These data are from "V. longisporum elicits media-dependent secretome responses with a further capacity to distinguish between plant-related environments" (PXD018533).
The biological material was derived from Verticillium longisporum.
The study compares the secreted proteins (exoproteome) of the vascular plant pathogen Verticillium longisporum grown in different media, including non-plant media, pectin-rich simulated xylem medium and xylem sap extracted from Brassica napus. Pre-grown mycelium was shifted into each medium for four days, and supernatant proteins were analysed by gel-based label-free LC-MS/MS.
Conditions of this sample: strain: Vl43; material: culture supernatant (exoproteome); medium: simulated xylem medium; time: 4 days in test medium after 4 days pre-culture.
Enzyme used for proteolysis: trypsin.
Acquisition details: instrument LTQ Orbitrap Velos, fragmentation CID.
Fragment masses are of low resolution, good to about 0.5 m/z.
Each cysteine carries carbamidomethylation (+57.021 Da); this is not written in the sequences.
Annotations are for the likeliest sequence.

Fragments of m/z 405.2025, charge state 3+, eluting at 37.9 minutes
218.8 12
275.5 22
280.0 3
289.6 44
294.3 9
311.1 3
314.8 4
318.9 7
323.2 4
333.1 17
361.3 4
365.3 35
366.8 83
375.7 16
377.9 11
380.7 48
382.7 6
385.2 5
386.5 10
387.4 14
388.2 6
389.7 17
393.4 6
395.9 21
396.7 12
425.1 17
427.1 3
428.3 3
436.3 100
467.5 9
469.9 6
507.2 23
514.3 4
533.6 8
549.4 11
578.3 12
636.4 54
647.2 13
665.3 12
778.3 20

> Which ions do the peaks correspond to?
294.3 [y2 +FK] | 365.3 [y3 +A] | 436.3 [y4 +A] | 218.8 [y4²⁺] | 549.4 [y5 +I] | 275.5 [y5²⁺] | 636.4 [y6 +S] | 318.9 [y6²⁺] | 507.2 [b4] | 578.3 [b5 +A] | 289.6 [b5²⁺] | 665.3 [b6 +S] | 333.1 [b6²⁺] | 778.3 [b7 +I] | 389.7 [b7²⁺] | 647.2 [b6-H2O] | 380.7 [b7-H2O²⁺]

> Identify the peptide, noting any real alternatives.
FDM(ox)PASIAAFK [confident, 99%]